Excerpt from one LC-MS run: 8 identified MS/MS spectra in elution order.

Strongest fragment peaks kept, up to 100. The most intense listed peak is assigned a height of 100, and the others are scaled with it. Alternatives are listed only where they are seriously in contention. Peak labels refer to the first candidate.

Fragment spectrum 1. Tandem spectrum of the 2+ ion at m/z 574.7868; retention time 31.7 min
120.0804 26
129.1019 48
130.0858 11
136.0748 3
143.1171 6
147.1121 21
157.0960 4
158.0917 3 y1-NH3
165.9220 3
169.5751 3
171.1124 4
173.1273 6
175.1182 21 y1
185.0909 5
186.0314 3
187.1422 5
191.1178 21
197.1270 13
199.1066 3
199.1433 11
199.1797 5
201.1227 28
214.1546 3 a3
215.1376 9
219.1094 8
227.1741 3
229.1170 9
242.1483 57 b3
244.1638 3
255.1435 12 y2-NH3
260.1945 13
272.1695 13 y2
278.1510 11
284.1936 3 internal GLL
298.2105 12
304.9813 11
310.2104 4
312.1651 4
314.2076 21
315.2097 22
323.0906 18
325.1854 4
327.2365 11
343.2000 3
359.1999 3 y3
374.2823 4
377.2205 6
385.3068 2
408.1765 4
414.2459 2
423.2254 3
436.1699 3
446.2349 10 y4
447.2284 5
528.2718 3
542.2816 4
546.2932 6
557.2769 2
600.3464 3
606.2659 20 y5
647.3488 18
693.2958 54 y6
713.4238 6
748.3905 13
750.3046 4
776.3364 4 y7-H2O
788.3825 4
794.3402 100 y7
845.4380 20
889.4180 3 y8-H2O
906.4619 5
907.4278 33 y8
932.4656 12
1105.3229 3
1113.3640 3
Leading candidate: AGLLTSC(cam)SSPR
Match confidence: firm, 99%
Mass error: -5.7 ppm; Protein: Breast cancer type 1 susceptibility protein homolog (Brca1, P48754); Protein positions: 698-708

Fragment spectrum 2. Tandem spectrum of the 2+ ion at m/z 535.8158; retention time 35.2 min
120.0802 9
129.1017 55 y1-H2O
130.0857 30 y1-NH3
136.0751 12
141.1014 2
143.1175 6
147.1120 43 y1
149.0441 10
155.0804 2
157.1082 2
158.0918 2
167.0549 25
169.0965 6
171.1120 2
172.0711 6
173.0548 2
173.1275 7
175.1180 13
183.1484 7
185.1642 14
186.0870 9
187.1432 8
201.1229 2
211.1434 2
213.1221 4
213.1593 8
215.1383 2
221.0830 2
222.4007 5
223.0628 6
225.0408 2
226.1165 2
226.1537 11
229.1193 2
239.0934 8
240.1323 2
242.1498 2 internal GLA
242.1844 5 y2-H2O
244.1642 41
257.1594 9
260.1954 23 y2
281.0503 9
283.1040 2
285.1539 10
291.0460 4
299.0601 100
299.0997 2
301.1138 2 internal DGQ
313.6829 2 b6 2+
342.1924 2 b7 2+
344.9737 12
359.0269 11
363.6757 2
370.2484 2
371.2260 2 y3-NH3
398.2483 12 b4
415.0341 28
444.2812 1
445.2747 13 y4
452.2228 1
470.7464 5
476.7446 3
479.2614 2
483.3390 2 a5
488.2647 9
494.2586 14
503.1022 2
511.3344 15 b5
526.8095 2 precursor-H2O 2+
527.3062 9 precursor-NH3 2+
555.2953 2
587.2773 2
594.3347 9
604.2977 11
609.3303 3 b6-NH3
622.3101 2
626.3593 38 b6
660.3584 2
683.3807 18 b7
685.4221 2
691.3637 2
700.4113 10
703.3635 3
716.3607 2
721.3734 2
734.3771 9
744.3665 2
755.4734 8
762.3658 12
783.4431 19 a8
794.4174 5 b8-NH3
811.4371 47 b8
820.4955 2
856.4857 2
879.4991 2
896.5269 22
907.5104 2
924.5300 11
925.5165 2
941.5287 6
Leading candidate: RGLALDGQLK
Match confidence: firm, 99%
Mass error: -6.9 ppm; Protein: Beta-arrestin-2 (Arrb2, Q91YI4); Protein positions: 287-296

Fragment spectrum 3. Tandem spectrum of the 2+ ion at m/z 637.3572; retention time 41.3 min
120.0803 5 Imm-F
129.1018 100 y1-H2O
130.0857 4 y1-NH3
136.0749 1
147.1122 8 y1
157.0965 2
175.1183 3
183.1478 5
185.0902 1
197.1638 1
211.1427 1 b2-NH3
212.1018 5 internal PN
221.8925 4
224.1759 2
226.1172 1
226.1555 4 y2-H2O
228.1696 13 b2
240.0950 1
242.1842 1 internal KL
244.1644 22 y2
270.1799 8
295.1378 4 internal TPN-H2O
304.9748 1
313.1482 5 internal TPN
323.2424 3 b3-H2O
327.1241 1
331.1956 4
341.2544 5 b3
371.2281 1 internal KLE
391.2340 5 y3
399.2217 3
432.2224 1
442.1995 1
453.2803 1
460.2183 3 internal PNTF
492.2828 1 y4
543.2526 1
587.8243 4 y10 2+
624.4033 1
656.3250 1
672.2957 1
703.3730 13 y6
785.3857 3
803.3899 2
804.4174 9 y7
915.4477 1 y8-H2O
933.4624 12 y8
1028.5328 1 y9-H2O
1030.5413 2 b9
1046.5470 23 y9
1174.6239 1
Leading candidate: VKLETPNTFPK
Match confidence: firm, 99%
Mass error: -6.2 ppm; Protein: Nucleolar and coiled-body phosphoprotein 1 (Nolc1, E9Q5C9); Protein positions: 606-616

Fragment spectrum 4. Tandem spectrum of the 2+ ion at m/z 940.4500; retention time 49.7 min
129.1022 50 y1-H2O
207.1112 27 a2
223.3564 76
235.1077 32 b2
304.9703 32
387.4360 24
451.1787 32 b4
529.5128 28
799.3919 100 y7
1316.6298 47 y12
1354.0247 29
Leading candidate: YATDISSSQKPSFSFSK
Match confidence: good, 90%
Mass error: -7.7 ppm; Protein: Adenomatous polyposis coli protein (Apc, Q61315); Protein positions: 1182-1198

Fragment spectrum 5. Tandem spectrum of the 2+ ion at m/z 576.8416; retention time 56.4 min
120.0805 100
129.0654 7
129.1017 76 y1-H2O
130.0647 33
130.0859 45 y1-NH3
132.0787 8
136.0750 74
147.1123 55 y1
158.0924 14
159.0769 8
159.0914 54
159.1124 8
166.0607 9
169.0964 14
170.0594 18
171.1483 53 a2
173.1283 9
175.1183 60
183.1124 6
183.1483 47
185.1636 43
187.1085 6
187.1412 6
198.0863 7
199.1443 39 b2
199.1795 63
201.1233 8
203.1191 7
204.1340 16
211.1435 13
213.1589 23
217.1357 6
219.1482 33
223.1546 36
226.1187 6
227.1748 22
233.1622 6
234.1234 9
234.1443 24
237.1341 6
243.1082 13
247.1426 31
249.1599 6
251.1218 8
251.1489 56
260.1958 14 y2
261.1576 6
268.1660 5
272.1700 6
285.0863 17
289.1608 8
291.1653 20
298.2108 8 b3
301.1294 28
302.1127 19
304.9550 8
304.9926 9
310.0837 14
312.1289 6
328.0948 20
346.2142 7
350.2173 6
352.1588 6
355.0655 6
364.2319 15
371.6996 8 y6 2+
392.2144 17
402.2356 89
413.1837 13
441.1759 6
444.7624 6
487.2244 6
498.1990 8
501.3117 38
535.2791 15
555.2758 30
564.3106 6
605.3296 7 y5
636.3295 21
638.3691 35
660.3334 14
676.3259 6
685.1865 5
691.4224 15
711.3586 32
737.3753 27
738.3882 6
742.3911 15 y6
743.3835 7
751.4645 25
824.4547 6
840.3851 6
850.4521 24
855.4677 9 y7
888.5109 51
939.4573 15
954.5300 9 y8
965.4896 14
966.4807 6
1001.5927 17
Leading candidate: VVVLHVDMLK
Match confidence: good, 90%
Mass error: -4.3 ppm; Protein: Protein RRP5 homolog (Pdcd11, Q6NS46); Protein positions: 894-903

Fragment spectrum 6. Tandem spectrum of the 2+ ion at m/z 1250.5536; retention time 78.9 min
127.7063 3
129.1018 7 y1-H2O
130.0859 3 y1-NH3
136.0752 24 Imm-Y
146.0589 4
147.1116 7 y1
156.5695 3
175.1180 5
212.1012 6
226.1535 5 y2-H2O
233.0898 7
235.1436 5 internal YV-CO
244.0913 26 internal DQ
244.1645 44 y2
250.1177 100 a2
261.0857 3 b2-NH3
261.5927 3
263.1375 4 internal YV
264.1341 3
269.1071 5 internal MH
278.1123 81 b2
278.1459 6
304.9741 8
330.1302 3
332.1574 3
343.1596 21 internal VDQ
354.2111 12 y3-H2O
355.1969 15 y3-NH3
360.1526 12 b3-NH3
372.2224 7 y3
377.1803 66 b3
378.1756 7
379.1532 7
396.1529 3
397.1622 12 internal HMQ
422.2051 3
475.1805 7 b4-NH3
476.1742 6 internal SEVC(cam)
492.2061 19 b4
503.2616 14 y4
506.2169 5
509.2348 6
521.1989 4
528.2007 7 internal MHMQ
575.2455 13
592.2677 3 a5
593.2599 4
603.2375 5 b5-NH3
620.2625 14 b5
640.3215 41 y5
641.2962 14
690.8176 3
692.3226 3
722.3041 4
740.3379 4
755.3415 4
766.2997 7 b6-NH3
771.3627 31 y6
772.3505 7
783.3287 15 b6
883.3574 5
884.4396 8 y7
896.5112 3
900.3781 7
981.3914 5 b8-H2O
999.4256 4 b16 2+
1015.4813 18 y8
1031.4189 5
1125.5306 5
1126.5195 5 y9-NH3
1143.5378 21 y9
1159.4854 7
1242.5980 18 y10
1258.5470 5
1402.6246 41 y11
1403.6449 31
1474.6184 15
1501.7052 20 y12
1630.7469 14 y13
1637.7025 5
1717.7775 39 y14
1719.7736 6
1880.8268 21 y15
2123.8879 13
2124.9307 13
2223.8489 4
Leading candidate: NYVDQYSEVC(cam)VQMLMHMQPK
Match confidence: firm, 99%
Mass error: -5.1 ppm; Protein: Prosaposin (Psap, Q8BFQ1); Protein positions: 242-261

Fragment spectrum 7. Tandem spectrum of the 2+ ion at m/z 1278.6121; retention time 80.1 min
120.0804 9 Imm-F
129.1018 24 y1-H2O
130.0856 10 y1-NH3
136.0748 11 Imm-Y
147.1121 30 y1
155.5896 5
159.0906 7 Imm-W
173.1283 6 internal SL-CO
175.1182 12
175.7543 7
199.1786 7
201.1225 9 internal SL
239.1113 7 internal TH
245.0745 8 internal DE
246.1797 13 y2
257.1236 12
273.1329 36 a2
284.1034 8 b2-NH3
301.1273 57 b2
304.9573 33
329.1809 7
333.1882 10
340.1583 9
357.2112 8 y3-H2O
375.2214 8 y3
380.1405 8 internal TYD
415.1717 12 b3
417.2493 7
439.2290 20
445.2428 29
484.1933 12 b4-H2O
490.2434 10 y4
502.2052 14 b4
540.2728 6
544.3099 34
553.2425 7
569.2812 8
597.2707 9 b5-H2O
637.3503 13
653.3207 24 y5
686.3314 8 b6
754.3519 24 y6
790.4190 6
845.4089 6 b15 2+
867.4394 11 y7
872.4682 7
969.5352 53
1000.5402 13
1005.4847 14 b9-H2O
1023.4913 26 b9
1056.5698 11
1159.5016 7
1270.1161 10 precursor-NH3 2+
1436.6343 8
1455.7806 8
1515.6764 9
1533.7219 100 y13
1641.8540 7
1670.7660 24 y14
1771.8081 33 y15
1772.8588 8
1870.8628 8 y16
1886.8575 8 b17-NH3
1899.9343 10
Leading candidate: NWNSLAVTHPGYMAFLTYDEVK
Match confidence: firm, 99%
Mass error: -2.3 ppm; Protein: E3 ubiquitin-protein ligase CBL (Cbl, P22682); Protein positions: 255-276

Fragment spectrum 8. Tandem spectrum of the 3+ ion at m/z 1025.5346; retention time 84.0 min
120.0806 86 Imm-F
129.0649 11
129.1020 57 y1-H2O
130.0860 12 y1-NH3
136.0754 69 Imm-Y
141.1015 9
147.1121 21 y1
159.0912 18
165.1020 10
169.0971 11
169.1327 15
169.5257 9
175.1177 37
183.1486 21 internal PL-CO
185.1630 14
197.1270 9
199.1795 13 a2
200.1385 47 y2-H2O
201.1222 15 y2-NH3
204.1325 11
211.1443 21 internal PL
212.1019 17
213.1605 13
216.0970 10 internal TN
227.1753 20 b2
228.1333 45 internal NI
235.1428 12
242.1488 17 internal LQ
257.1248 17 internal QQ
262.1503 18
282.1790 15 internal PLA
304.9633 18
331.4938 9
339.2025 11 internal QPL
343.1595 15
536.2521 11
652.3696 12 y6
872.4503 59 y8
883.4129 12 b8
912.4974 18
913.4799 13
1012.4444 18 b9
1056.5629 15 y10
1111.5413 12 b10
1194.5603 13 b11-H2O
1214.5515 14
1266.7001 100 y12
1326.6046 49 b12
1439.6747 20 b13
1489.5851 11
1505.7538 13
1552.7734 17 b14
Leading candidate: LLSTESHDEVTNILQQPLALGYFVSTAK
Match confidence: good, 90%
Mass error: -4.9 ppm; Protein: Mediator of RNA polymerase II transcription subunit 13 (Med13, Q5SWW4); Protein positions: 2043-2070

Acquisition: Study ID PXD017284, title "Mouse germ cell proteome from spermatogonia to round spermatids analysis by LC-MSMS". Derived from Mus musculus. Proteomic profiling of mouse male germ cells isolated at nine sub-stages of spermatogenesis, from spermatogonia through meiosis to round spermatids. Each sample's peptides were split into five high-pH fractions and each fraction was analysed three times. Experimental condition: material: male germ cells; fraction: fraction 4. Protein cleavage by trypsin. The instrument in this experiment was Q Exactive HF; ions were fragmented by HCD.